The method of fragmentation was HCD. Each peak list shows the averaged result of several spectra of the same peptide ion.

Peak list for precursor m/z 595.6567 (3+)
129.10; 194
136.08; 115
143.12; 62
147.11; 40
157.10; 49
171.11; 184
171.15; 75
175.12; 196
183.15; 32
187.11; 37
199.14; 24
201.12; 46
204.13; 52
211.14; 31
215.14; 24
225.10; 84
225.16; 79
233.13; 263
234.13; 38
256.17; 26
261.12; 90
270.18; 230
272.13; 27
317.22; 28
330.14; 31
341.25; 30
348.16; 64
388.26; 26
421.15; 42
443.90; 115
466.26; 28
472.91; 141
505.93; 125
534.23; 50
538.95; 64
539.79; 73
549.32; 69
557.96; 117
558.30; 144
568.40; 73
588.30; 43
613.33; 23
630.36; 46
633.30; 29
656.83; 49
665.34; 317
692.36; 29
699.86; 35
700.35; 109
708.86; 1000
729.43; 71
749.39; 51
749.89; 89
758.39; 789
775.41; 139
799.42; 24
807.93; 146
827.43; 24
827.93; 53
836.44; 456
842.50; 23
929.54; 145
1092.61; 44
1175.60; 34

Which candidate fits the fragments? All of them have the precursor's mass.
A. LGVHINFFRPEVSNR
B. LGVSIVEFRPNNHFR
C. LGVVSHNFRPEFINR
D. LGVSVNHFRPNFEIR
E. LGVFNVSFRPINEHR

Which one? C, LGVVSHNFRPEFINR.

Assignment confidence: 0.99
Marked peaks: 175.12 -> y1 | 549.32 -> y4 | 775.41 -> y6 | 466.26 -> y7²⁺ | 539.79 -> y8²⁺ | 665.34 -> y10²⁺ | 708.86 -> y11²⁺ | 758.39 -> y12²⁺ | 505.93 -> y12³⁺ | 807.93 -> y13²⁺ | 538.95 -> y13³⁺ | 836.44 -> y14²⁺ | 557.96 -> y14³⁺ | 171.11 -> b2 | 270.18 -> b3 | 692.36 -> b12²⁺ | 272.13 -> y2-NH3 | 1175.60 -> y9-NH3 | 588.30 -> y9-NH3²⁺ | 656.83 -> y10-NH3²⁺ | 699.86 -> y11-H2O²⁺ | 700.35 -> y11-NH3²⁺ | 749.39 -> y12-H2O²⁺ | 749.89 -> y12-NH3²⁺ | 799.42 -> y13-NH3²⁺ | 827.43 -> y14-H2O²⁺ | 827.93 -> y14-NH3²⁺ | 143.12 -> a2 | 129.10 -> internal GV-CO | 157.10 -> internal GV | 171.15 -> internal VV-CO | 187.11 -> internal VS | 199.14 -> internal VV | 225.10 -> internal SH | 256.17 -> internal GVV | 558.30 -> y14³⁺ isotope